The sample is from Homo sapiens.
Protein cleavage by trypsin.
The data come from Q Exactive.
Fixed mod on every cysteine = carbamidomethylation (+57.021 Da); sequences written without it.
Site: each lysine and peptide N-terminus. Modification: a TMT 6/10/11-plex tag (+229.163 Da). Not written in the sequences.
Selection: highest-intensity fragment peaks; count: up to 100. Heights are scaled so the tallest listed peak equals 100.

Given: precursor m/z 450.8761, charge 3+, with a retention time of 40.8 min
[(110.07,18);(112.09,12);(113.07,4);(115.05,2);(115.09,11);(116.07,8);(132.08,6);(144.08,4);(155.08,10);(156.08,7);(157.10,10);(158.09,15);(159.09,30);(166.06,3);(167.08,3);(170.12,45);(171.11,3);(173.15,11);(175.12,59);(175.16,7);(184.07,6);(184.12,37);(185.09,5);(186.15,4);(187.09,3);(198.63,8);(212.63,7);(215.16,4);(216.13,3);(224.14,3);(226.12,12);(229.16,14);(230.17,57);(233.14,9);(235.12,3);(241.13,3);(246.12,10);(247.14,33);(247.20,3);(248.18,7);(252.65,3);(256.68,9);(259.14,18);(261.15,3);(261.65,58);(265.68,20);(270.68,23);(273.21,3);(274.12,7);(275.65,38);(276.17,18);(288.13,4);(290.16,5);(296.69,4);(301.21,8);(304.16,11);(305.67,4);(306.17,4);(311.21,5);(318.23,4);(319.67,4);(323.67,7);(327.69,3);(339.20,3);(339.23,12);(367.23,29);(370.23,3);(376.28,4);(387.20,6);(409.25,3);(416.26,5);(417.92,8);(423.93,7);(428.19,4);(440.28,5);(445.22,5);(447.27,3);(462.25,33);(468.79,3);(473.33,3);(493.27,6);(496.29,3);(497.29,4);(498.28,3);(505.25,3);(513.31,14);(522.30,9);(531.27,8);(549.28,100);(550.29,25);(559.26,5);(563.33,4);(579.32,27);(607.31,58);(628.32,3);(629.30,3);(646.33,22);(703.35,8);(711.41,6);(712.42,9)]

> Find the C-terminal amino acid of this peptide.
It is arginine (R).

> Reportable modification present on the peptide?
Affirmative: phosphorylation on S3.

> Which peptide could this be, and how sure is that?
HGS(+79.97)GGPSWTR, very strong, 99%

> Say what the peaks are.
110.07: imm. H, 112.09: imm. R-17, 115.05: int GG, 155.08: int GP, 157.10: int PS-28, 158.09: y1-17, 159.09: imm. W, 167.08: int PS-18, 175.12: y1, 184.12: b1^2+, 185.09: int PS, 212.63: b2^2+, 230.17: whole tag, 246.12: int SW-28, 247.14: b3-98^2+, 259.14: y2-17, 274.12: int SW, 275.65: b4-98^2+, 276.17: y2, 288.13: int WT, 304.16: b5-98^2+, 323.67: y5^2+, 339.23: a1, 367.23: b1, 428.19: int GPSW, 445.22: y3-17, 462.25: y3, 493.27: b3-98, 531.27: y4-18, 549.28: y4, 550.29: b4-98, 607.31: b5-98, 628.32: y5-18, 646.33: y5, 703.35: y6

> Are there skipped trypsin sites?
No missed cleavages.

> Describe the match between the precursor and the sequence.
Against the calculated m/z of 450.8766, the error is -1.2 ppm.

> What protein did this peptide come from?
Nucleoside diphosphate kinase, mitochondrial (NME4, O00746), residues 28 to 37.